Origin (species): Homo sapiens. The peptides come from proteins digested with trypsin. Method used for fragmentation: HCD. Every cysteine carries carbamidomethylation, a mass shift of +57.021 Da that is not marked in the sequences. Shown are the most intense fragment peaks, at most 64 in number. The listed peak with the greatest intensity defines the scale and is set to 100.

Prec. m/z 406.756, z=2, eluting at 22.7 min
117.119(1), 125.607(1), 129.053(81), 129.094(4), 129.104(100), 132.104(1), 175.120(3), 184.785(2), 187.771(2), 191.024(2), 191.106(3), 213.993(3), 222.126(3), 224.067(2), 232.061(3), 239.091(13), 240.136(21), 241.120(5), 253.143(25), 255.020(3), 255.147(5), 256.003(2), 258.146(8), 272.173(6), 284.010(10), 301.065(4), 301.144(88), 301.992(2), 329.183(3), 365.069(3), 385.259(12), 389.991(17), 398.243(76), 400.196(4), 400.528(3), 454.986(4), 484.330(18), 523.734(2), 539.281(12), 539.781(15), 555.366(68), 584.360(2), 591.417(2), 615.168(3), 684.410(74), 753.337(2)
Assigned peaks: 175.120 [y1 +R]; 272.173 [y2 +P]; 385.259 [y3 +L]; 484.330 [y4 +V]; 555.366 [y5 +A]; 684.410 [y6 +E]; 258.146 [b2 +KE]; 329.183 [b3 +A]; 255.147 [y2-NH3]; 240.136 [b2-H2O]; 241.120 [b2-NH3]; 398.243 [p-NH3^2+]
Best candidate: KEAVLPR (prob. 99%)
Modifications: none
Molecular formula: C36H65N11O10
Calculated monoisotopic mass: 811.4916 Da
Explained intensity: 41%
From protein: Putative uncharacterized protein LINC02908 (LINC02908, Q6ZV77)
Protein's organism: Homo sapiens
Stretches of unproven order: none